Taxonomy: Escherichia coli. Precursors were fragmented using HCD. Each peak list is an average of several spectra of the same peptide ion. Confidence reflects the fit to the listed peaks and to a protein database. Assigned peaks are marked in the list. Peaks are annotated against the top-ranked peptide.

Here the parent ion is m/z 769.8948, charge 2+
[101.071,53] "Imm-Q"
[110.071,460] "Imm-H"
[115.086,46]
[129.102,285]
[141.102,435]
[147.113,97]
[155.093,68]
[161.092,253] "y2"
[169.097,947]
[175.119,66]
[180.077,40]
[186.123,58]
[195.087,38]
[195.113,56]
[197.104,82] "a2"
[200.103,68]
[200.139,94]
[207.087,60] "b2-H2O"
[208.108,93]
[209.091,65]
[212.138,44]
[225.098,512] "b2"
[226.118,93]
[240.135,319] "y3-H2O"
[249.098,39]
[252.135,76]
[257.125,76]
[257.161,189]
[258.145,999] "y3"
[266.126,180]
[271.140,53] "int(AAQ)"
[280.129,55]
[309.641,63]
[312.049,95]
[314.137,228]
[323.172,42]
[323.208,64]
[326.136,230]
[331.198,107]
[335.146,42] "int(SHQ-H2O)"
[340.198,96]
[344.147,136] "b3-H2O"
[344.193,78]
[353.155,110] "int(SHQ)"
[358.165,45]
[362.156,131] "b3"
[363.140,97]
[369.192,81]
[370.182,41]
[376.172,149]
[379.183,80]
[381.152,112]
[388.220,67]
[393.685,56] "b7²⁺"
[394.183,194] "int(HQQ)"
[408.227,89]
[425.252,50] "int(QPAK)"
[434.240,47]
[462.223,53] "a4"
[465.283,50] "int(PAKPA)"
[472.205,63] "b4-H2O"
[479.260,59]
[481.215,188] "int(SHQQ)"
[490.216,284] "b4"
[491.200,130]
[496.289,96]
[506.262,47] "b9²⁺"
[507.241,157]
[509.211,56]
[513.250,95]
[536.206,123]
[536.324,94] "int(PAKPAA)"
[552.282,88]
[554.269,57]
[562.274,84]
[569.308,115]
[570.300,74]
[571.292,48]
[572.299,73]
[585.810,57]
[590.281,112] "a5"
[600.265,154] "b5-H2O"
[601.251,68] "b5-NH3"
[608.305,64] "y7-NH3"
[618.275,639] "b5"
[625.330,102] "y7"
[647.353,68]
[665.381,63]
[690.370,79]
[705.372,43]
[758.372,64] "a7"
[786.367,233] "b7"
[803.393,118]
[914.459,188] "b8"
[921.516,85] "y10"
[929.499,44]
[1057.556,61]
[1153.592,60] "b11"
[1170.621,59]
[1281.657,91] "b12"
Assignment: HSHQQPAKPAAQPAA
Confidence in the match: almost certain, 99%
PTMs: none
Molecular formula: C66H103N23O20
Theoretical neutral mass: 1537.7750 Da
Cleavages seen: 10 of 14
Order not fixed by the main ion series: H1-S2, P6-A7